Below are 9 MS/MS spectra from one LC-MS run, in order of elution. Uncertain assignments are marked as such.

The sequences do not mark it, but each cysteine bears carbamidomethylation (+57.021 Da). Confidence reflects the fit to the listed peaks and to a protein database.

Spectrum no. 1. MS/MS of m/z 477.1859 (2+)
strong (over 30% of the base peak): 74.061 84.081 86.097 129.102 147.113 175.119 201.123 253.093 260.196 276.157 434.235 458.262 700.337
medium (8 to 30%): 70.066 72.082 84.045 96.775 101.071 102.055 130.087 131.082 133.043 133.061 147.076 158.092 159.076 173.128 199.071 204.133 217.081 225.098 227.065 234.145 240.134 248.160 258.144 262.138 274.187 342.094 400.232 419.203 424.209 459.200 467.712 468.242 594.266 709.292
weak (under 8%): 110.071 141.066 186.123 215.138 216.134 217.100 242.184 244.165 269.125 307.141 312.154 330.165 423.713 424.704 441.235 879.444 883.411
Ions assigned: 175.12 = y1 | 434.24 = y4 | 594.27 = y5 | 709.29 = y6 | 158.09 = y1-NH3 | 227.07 = b2-H2O | 342.09 = b3-H2O | 102.06 = a1 | 217.08 = a2 | 74.06 = imm T | 84.05 = imm E-H2O | 133.04 = imm C(cam)
Best candidate: EDDCGTTR
Probability correct: 0.98
Lower-ranked matches: none found
Elemental formula: C34H56N12O18S
Theoretical neutral mass: 952.3556 Da
Error: +1.7 ppm
Matched intensity: 23%
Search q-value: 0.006

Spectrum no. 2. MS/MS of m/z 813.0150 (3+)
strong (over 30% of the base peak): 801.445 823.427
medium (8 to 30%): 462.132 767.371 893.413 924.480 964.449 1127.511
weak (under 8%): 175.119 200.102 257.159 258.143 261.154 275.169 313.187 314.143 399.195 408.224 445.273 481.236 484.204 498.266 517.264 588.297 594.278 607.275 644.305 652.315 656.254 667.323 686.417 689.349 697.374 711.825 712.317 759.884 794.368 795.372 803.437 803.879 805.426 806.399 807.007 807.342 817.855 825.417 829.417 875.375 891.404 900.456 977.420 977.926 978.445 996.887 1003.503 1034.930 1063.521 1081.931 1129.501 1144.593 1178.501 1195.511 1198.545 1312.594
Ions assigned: 275.17 = y2 | 445.27 = y4 | 588.30 = y10++ | 652.32 = y11++ | 817.86 = y14++ | 891.40 = y15++ | 977.42 = y17++ | 1034.93 = y18++ | 484.20 = b4 | 656.25 = b6 | 996.89 = b17++ | 1081.93 = b19++ | 257.16 = y2-H2O | 258.14 = y2-NH3 | 807.01 = parent-H2O+++ | 807.34 = parent-NH3+++ | 977.93 = y17++ isotope
Best candidate: (-17.03)-QEKDGDFSEDQSRDEQDAVQK
Probability correct: 0.90
Lower-ranked matches: none found
Elemental formula: C98H149N29O44
Theoretical neutral mass: 2436.0313 Da
Error: -3.3 ppm
Matched intensity: 16%
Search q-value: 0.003

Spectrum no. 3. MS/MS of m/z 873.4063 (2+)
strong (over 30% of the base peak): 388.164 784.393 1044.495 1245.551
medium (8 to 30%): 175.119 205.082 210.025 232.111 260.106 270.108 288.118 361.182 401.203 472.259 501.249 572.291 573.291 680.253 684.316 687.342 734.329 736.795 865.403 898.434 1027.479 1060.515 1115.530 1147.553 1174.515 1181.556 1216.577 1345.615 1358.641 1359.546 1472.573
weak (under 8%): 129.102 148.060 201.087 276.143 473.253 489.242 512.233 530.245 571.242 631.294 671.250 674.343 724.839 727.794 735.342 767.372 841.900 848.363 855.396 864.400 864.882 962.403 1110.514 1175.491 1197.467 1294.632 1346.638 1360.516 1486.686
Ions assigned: 175.12 = y1 | 361.18 = y3 | 489.24 = y4 | 687.34 = y6 | 784.39 = y7 | 898.43 = y8 | 1027.48 = y9 | 1174.52 = y10 | 1245.55 = y11 | 1358.64 = y12 | 1486.69 = y13 | 260.11 = b2 | 388.16 = b3 | 501.25 = b4 | 572.29 = b5 | 848.36 = b7 | 962.40 = b8 | 767.37 = y7-NH3 | 1110.51 = y10-CH4SO | 1181.56 = y11-CH4SO | 1294.63 = y12-CH4SO | 735.34 = y13-NH3++ | 232.11 = a2 | 473.25 = a4 | 864.40 = parent-H2O++ | 864.88 = parent-NH3++
Best candidate: CVQLAM(+15.99)ENPPTQGER
Probability correct: 0.90
Lower-ranked matches: none found
Elemental formula: C70H116N22O26S2
Theoretical neutral mass: 1744.7873 Da
Error: +6.2 ppm
Matched intensity: 54%
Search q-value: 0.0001

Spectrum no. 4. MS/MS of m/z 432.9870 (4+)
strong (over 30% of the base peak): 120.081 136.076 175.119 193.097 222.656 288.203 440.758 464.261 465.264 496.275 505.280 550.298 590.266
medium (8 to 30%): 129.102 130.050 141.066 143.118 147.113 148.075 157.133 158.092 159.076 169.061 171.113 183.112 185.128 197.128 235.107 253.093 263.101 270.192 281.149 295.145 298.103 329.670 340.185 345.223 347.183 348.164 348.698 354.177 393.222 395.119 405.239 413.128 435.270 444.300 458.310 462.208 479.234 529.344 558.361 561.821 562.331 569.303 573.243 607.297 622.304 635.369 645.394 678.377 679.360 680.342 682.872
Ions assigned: 175.12 = y1 | 444.30 = y3 | 222.66 = y3++ | 348.70 = y5++ | 405.24 = y6++ | 440.76 = y7++ | 505.28 = y8++ | 561.82 = y9++ | 682.87 = y11++ | 479.23 = b4 | 607.30 = b5 | 158.09 = y1-NH3 | 678.38 = y5-H2O | 679.36 = y5-NH3 | 340.19 = y5-NH3++ | 496.28 = y8-H2O++ | 347.18 = b3-H2O | 348.16 = b3-NH3 | 462.21 = b4-NH3 | 590.27 = b5-NH3 | 295.15 = b5-H2O++ | 157.13 = int(AL-CO) | 185.13 = int(AL) | 253.09 = int(HD) | 270.19 = int(LR)
Best candidate: QVHNQLEALHDLRR
Probability correct: 0.99
Lower-ranked matches: none found
Elemental formula: C73H121N27O22
Theoretical neutral mass: 1727.9179 Da
Error: +0.5 ppm
Matched intensity: 50%
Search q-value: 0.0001

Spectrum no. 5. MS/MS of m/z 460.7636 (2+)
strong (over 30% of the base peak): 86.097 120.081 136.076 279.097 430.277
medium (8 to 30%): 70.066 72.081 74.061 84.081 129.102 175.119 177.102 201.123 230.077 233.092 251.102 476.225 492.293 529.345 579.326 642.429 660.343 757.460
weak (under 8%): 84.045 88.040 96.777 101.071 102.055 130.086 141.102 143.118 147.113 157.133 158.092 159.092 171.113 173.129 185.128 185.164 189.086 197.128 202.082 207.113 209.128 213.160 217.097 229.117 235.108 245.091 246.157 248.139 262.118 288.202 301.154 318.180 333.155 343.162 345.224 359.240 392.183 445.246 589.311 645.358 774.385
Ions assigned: 175.12 = y1 | 246.16 = y2 | 359.24 = y3 | 430.28 = y4 | 529.35 = y5 | 642.43 = y6 | 757.46 = y7 | 279.10 = b2 | 392.18 = b3 | 158.09 = y1-NH3 | 251.10 = a2 | 143.12 = int(VA-CO) | 157.13 = int(AI-CO) | 171.11 = int(VA) | 185.13 = int(AI) | 185.16 = int(LV-CO) | 201.12 = int(DL-CO) | 213.16 = int(LV) | 229.12 = int(DL) | 72.08 = imm V | 86.10 = imm L/I | 88.04 = imm D | 136.08 = imm Y
Best candidate: YDLVAIAR
Probability correct: 0.99
Lower-ranked matches: none found
Elemental formula: C42H69N11O12
Theoretical neutral mass: 919.5127 Da
Error: -0.1 ppm
Matched intensity: 58%
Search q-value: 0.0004

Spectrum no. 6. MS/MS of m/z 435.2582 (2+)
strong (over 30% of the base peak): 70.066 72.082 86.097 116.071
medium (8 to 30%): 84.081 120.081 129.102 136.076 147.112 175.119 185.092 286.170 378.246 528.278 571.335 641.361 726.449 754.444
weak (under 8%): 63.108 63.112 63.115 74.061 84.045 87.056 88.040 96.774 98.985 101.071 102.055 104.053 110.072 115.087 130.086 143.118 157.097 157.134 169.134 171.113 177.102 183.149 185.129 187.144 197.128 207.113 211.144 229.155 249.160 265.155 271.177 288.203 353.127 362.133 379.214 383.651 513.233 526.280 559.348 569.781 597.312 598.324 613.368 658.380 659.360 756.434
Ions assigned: 116.07 = y1 | 229.16 = y2 | 528.28 = b4 | 641.36 = b5 | 754.44 = b6 | 211.14 = y2-H2O | 613.37 = a5 | 726.45 = a6 | 70.07 = imm P | 84.05 = imm E-H2O | 86.10 = imm L/I | 102.06 = imm E
Best candidate: RLEELLP
Probability correct: 0.50
Lower-ranked matches: none of these (confidence 0.50)

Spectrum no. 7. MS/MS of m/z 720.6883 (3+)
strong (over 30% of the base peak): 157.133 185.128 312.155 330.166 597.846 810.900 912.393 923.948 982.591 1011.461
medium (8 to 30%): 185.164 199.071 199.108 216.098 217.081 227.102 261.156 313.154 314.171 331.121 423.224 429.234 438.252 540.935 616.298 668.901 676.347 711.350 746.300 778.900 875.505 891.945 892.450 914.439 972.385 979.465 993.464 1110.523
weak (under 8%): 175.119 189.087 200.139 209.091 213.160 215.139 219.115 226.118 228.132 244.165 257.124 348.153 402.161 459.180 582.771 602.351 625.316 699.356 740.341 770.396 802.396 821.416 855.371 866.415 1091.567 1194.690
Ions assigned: 423.22 = y3 | 875.51 = y7 | 438.25 = y7++ | 1091.57 = y9 | 676.35 = y11++ | 810.90 = y14++ | 923.95 = y16++ | 616.30 = y16+++ | 185.13 = b2 | 314.17 = b3 | 778.90 = y14-CH4SO++ | 866.42 = y15-H2O++ | 891.95 = y16-CH4SO++ | 979.47 = y17-H2O++ | 157.13 = a2 | 699.36 = parent-CH4SO+++ | 312.16 = int(LTD-H2O) | 330.17 = int(LTD) | 892.45 = y16-CH4SO++ isotope
Best candidate: ALEPEPGDM(+15.99)LTDPQKVFEK
Probability correct: 0.90
Lower-ranked matches: none found
Elemental formula: C95H150N22O33S
Theoretical neutral mass: 2159.0456 Da
Error: -1.2 ppm
Matched intensity: 46%
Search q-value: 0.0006

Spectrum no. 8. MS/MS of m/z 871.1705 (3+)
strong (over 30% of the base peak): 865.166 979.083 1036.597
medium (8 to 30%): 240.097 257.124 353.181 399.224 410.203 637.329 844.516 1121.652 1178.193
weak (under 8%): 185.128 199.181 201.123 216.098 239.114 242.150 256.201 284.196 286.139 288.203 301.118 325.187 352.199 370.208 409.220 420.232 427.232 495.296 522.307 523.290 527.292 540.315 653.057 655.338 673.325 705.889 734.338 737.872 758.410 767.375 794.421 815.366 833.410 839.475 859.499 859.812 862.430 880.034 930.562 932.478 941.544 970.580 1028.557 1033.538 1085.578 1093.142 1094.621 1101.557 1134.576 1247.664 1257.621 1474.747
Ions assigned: 288.20 = y2 | 527.29 = y9++ | 844.52 = y15++ | 880.03 = y16++ | 930.56 = y17++ | 979.08 = y18++ | 1036.60 = y19++ | 1093.14 = y20++ | 1121.65 = y21++ | 1178.19 = y22++ | 257.12 = b2 | 370.21 = b3 | 427.23 = b4 | 540.32 = b5 | 655.34 = b6 | 970.58 = y18-NH3++ | 239.11 = b2-H2O | 240.10 = b2-NH3 | 352.20 = b3-H2O | 353.18 = b3-NH3 | 409.22 = b4-H2O | 410.20 = b4-NH3 | 522.31 = b5-H2O | 523.29 = b5-NH3 | 637.33 = b6-H2O | 865.17 = parent-H2O+++ | 242.15 = int(QL) | 284.20 = int(LGL) | 286.14 = int(GLD) | 399.22 = int(LGLD)
Best candidate: QQLGLDPTAPVLLLVPASRPQELR
Probability correct: 0.90
Lower-ranked matches: none found
Elemental formula: C117H199N33O34
Theoretical neutral mass: 2610.4857 Da
Error: +1.5 ppm
Matched intensity: 79%
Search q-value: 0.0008

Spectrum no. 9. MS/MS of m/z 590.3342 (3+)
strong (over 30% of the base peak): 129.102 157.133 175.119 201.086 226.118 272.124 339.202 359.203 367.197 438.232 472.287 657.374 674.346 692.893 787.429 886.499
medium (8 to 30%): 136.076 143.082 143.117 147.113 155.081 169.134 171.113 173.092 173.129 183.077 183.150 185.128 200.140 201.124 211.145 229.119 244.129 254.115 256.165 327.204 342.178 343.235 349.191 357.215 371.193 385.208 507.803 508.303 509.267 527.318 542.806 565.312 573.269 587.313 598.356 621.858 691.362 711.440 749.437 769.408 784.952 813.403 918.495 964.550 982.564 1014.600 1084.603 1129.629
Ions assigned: 175.12 = y1 | 359.20 = y3 | 472.29 = y4 | 587.31 = y5 | 674.35 = y6 | 787.43 = y7 | 886.50 = y8 | 1014.60 = y9 | 507.80 = y9++ | 1129.63 = y10 | 565.31 = y10++ | 621.86 = y11++ | 657.37 = y12++ | 692.89 = y13++ | 749.44 = y14++ | 784.95 = y15++ | 201.09 = b2 | 272.12 = b3 | 385.21 = b4 | 982.56 = b10 | 342.18 = y3-NH3 | 183.08 = b2-H2O | 254.12 = b3-H2O | 367.20 = b4-H2O | 438.23 = b5-H2O | 509.27 = b6-H2O | 964.55 = b10-H2O | 173.09 = a2 | 244.13 = a3 | 357.22 = a4 | 143.08 = int(AA) | 157.13 = int(AL-CO) | 173.13 = int(LS-CO) | 183.15 = int(LP-CO) | 185.13 = int(AL) | 201.12 = int(LS) | 211.15 = int(LP) | 229.12 = int(ID) | 256.17 = int(AAL) | 327.20 = int(AALA) | 371.19 = int(AAID) | 508.30 = y9++ isotope
Best candidate: EAALAAIDKVLSDLPSR
Probability correct: 0.99
Lower-ranked matches: none found
Elemental formula: C77H133N21O26
Theoretical neutral mass: 1767.9731 Da
Error: +4.4 ppm
Matched intensity: 76%
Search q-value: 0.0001

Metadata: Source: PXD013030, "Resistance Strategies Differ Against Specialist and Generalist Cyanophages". Sample conditions: organism: Synechococcus; treatment: cyanophage infection. Digested with trypsin. MS instrument: Q Exactive | fragmentation: HCD.